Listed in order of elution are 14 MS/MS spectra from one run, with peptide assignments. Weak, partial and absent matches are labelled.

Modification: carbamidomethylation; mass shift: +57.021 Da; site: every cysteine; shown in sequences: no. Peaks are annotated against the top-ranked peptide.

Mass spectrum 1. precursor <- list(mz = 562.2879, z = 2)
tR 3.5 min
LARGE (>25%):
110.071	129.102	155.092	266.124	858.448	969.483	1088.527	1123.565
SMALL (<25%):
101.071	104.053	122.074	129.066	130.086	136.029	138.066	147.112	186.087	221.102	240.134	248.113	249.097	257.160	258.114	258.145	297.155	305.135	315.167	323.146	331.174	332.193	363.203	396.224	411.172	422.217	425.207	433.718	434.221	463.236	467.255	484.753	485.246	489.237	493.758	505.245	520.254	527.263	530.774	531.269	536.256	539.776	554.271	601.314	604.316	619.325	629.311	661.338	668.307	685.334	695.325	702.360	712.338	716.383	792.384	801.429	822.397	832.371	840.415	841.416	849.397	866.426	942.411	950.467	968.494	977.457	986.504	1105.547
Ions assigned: nothing assigned
Sequences that fit: unknown

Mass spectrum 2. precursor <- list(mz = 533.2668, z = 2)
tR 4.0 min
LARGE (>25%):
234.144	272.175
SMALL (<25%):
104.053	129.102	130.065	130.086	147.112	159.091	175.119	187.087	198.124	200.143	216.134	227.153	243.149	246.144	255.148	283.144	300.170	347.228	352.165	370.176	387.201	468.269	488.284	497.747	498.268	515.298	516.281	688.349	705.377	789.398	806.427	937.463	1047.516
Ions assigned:
immonium M	104.053
y(1)	175.119
y(4) 2+	243.149
y(2)-NH3	255.148
y(2)	272.175
y(4)-NH3	468.269
y(8)	937.463
Sequences that fit:
#1 QAM[+15.9949]FSRGPR 0.60

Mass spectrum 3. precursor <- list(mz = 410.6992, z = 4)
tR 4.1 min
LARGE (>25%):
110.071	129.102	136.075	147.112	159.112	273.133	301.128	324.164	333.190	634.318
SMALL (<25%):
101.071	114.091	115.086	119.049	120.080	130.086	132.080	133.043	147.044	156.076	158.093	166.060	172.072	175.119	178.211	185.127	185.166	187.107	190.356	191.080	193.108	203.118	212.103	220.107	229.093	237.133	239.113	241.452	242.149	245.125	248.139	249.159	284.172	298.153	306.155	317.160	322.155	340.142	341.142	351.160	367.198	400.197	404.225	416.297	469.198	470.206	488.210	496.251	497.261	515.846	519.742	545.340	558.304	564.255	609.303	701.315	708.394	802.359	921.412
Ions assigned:
immonium H	110.071
immonium C(cam)	133.043
immonium Y	136.075
y(1)-NH3	158.093
y(1)	175.119
int(NGG)	229.093
y(2)-NH3	245.125
y(12) 4+	317.160
y(3)	333.190
y(6) 2+	351.160
y(4)	404.225
y(8) 2+	470.206
y(9) 2+	519.742
y(5)	564.255
y(6)	701.315
y(7)	802.359
y(8)-H2O	921.412
Sequences that fit:
#1 YPNGGLVHTHCAASR 0.99
PTMs: only the fixed ones
Precursor mass error: -0.5 ppm
Matched intensity: 38%
Backbone bonds with an ion: 9 of 14
Order not shown by the fragments: Y1-N3, G4-L6, A13-S14

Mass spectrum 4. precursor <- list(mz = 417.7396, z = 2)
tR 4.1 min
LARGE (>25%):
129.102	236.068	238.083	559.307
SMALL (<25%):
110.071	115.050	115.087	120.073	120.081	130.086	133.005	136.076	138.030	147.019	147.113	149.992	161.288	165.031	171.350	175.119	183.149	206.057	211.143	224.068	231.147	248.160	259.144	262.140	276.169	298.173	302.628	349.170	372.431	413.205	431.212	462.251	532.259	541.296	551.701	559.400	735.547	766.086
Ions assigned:
immonium F	120.081
y(1)-H2O	129.102
y(1)-NH3	130.086
y(1)	147.113
b(2)-NH3	259.144
y(2)	262.140
b(2)	276.169
int(PLS)	298.173
y(3)	349.170
int(PLSD)	413.205
y(4)	462.251
y(5)-H2O	541.296
y(5)	559.307
Sequences that fit:
#1 FKPLSDK 0.90
PTMs: none
Precursor mass error: -0.1 ppm
Matched intensity: 44%
Backbone bonds with an ion: 5 of 6
Order not shown by the fragments: F1-K2

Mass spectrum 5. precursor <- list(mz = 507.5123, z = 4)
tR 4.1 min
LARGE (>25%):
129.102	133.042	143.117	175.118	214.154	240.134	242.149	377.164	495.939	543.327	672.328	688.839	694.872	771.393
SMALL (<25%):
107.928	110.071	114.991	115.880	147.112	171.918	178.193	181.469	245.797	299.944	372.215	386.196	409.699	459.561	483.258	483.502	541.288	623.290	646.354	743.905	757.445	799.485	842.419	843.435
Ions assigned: nothing assigned
Sequences that fit: unassigned

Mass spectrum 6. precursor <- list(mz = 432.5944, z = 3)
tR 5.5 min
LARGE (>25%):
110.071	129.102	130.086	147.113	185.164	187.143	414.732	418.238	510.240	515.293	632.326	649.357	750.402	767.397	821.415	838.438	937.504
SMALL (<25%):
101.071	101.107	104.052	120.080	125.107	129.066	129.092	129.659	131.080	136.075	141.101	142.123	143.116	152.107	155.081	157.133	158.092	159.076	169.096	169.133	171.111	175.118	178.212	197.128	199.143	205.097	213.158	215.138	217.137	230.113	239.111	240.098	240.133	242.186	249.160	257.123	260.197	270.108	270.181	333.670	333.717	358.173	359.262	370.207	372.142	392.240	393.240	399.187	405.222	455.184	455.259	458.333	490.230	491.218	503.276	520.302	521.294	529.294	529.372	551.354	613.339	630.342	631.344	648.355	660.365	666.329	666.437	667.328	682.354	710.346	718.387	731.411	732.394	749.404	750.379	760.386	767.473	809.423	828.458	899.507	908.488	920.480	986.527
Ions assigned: nothing assigned
Sequences that fit: unassigned

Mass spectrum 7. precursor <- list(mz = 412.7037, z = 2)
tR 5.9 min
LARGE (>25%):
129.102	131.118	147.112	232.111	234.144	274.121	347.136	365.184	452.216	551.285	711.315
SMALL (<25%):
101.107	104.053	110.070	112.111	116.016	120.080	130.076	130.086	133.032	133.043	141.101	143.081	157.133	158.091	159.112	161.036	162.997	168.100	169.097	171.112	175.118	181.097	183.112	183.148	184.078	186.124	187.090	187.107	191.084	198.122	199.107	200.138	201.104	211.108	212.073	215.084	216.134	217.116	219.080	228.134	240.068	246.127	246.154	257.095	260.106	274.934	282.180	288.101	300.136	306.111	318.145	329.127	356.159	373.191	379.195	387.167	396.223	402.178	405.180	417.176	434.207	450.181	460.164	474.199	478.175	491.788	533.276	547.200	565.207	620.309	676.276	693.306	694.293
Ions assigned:
immonium K	101.107
immonium M	104.053
y(1)-H2O	129.102
y(1)-NH3	130.086
immonium C(cam)	133.043
y(1)	147.112
int(VS-CO)	159.112
int(VS-H2O)	169.097
int(VS)	187.107
int(SM-CO)	191.084
y(2)-H2O	216.134
y(2)-NH3	217.116
int(SM)	219.080
int(CV-CO)	232.111
y(2)	234.144
a(2)	246.127
int(CV)	260.106
b(2)	274.121
int(SMS-H2O)	288.101
int(VSM-H2O)	300.136
int(SMS)	306.111
int(VSM)	318.145
int(CVS-H2O)	329.127
int(CVS)	347.136
y(6) 2+	356.159
y(3)	365.184
b(3)	373.191
int(VSMS)	405.180
y(4)-H2O	434.207
y(4)	452.216
int(CVSM)	478.175
y(5)-H2O	533.276
y(5)	551.285
y(6)-H2O	693.306
y(6)-NH3	694.293
y(6)	711.315
Sequences that fit:
#1 LCVSMSK 0.99
PTMs: only the fixed ones
Precursor mass error: -0.4 ppm
Matched intensity: 78%
Backbone bonds with an ion: 6 of 6
Order not shown by the fragments: none

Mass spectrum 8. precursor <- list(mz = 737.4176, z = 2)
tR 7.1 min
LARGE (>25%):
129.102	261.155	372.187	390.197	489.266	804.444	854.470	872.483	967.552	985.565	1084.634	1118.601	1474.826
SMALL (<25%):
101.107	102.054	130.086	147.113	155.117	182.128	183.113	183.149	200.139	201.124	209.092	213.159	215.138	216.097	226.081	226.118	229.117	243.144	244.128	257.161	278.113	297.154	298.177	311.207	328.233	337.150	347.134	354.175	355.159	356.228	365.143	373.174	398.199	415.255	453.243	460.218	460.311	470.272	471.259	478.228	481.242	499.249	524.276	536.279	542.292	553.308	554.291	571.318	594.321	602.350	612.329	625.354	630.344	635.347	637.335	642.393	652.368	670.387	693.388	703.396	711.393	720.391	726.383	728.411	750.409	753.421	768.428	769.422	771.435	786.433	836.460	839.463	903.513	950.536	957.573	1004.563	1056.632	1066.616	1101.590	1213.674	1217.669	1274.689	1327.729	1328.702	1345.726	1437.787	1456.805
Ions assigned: nothing assigned
Sequences that fit: unassigned

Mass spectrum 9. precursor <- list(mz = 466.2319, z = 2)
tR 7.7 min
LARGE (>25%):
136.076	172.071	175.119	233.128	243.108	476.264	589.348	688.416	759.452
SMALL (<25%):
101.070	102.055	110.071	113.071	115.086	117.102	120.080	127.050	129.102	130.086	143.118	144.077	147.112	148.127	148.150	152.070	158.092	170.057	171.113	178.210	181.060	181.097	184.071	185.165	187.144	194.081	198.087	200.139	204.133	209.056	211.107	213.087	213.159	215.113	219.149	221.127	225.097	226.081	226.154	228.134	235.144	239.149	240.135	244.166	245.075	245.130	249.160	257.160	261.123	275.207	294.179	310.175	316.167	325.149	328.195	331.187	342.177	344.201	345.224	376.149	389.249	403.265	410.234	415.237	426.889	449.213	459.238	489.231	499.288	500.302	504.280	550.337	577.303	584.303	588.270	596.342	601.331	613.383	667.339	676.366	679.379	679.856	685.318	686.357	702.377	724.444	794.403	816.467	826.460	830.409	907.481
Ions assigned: nothing assigned
Sequences that fit: not identified

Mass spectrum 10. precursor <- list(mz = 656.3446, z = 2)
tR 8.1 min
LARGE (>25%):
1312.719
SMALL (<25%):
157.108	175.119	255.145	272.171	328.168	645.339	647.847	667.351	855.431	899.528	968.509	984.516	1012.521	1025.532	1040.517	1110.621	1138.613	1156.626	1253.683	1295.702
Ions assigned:
y(1)-H2O	157.108
y(1)	175.119
y(2)-NH3	255.145
y(2)	272.171
b(3)	328.168
y(10)	984.516
a(11)	1012.521
b(11)	1040.517
Sequences that fit:
#1 NGRATEVGPASPR 0.60
Looks chimeric with: RQELEQALGIR/2 at m/z 656.87, with b(7) 855.431, y(8) 899.528, b(8) 968.509, b(9) 1025.532, b(10) 1138.613, y(10) 1156.626

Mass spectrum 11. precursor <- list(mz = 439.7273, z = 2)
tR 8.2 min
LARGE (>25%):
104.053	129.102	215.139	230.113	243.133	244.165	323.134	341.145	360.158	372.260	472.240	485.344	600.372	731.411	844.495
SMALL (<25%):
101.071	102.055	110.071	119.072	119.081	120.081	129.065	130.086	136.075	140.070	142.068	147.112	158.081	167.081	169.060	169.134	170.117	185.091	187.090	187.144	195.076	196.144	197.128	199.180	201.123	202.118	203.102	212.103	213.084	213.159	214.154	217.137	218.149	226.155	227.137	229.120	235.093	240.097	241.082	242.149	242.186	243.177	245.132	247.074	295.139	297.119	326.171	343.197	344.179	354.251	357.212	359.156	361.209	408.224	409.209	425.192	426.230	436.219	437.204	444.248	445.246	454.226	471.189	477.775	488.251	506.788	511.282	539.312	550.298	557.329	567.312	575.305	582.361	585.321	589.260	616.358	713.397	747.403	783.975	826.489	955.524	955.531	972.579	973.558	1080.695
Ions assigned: nothing assigned
Sequences that fit: no confident match
Some peaks fit a peptide that may have been co-isolated: IETQIMDIKPK/3 at m/z 439.25, with y(1) 147.112, b(2) 243.133, y(2) 244.165, b(3) 344.179, y(3) 372.260, b(4) 472.240, y(4) 485.344, b(5) 585.321, y(5) 600.372, y(6) 731.411, y(7) 844.495

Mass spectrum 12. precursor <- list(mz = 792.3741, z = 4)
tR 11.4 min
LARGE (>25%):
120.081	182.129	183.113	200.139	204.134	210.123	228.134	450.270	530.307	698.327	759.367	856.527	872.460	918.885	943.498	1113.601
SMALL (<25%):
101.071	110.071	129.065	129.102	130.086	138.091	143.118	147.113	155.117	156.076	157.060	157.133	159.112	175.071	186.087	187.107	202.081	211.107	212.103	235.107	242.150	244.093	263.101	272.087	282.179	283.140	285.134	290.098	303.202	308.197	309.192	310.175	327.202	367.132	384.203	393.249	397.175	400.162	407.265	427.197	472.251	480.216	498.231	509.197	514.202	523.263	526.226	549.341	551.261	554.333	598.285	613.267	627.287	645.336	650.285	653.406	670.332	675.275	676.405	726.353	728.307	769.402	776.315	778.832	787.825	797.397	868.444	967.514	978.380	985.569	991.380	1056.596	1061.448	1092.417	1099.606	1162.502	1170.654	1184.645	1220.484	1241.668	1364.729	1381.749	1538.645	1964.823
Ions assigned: nothing assigned
Sequences that fit: no peptide assigned

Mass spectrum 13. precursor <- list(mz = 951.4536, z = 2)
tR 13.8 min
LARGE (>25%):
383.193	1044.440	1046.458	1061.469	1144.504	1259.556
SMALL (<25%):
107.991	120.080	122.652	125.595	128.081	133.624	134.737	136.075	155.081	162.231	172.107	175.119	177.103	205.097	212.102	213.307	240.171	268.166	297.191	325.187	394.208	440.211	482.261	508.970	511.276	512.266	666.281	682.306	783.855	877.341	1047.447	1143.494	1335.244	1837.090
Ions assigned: nothing assigned
Sequences that fit: no peptide assigned

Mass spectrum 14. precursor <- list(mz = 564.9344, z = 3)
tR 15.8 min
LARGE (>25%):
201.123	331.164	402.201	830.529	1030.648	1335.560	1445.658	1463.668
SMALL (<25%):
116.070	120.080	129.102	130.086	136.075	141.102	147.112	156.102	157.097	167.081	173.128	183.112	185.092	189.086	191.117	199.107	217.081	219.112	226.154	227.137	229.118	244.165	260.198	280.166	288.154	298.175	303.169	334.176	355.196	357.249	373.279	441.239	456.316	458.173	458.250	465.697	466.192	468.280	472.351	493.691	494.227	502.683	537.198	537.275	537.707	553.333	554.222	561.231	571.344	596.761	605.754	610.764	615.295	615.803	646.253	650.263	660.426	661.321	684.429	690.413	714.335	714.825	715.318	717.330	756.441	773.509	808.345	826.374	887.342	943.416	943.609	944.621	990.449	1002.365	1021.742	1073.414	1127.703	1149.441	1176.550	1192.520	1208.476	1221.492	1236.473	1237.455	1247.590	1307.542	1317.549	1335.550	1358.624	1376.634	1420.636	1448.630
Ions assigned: nothing assigned
Sequences that fit: not identified

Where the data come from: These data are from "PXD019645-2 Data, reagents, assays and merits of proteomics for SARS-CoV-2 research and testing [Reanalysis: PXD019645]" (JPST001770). Digested with trypsin. Note that the instrument was Orbitrap Fusion Lumos.